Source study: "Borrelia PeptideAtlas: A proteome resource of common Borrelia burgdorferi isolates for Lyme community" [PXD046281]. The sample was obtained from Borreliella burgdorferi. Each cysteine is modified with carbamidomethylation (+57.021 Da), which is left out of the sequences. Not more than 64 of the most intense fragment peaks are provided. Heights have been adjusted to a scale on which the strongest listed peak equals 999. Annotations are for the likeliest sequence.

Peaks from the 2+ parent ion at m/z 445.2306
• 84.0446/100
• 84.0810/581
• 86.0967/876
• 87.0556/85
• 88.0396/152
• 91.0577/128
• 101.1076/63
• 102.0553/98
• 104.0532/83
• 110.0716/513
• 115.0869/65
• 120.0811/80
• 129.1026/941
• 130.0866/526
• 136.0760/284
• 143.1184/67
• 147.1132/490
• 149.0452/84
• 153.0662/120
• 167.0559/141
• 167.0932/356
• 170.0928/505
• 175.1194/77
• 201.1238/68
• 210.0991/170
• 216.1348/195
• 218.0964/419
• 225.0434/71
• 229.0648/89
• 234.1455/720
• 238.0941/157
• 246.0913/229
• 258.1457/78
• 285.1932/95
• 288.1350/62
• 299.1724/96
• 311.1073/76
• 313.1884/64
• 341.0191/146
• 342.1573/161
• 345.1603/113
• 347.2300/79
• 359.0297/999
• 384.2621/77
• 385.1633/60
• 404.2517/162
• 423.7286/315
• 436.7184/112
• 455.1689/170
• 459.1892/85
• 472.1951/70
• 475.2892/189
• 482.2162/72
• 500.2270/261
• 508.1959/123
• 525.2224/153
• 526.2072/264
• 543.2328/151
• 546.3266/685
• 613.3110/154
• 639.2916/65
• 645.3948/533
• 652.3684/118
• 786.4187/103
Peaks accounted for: 147.1132 -> y1; 234.1455 -> y2; 347.2300 -> y3; 475.2892 -> y4; 645.3948 -> y6; 129.1026 -> y1-H2O; 130.0866 -> y1-NH3; 216.1348 -> y2-H2O; 258.1457 -> y5-NH3^2+; 436.7184 -> parent-NH3^2+; 299.1724 -> int IGQ; 84.0446 -> immonium Q-NH3; 84.0810 -> immonium K-NH3; 86.0967 -> immonium L/I; 101.1076 -> immonium K
ID: [Acetyl]-N[Deamidated]SIGQLSK
How sure: probable
Modifications: acetylation on the N-terminus and deamidation on N1; Elemental formula: C37H64N10O15; Share of listed intensity explained: 39%; Backbone bonds with an ion: 5 of 7; Precursor neutral mass: 888.447 Da; Residues the ladder does not order: N1-S2, I3-G4